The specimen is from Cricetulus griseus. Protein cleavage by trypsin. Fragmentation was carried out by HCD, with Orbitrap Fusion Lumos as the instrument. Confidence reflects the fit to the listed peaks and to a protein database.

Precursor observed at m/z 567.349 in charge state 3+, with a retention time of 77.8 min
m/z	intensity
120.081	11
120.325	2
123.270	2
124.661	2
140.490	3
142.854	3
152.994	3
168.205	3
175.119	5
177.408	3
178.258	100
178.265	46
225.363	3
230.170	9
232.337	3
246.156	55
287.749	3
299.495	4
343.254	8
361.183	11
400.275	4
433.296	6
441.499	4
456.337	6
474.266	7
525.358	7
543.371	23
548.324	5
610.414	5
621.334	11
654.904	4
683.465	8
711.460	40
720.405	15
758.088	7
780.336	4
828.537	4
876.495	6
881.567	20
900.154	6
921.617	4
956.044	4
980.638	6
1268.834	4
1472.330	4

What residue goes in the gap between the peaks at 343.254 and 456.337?
It works out to 113.083, which fits leucine or isoleucine (L/I) (residue mass 113.084).

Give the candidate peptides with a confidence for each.
(+229.16)-LLSPALGVVFLN(+0.98)AR
Conf.: 99%

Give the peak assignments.
175.119: y1+, 246.156: y2+, 361.183: y3+, 474.266: y4+, 621.334: y5+, 720.405: y6+, 876.495: y8+, 343.254: b1+, 456.337: b2+, 543.371: b3+, 711.460: b5+, 881.567: b7+, 980.638: b8+, 525.358: b3-H2O+, 683.465: a5+, 120.081: imm F, 230.170: whole tag

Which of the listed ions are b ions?
b1, b2, b3, b5, b7 and b8.

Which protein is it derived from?
Microtubule-associated protein 1S (H671_1g2639, A0A061IMC6), residues 340 to 353 (other genes whose proteins hold it: 1).

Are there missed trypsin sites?
No missed cleavages.

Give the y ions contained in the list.
y1, y2, y3, y4, y5, y6 and y8.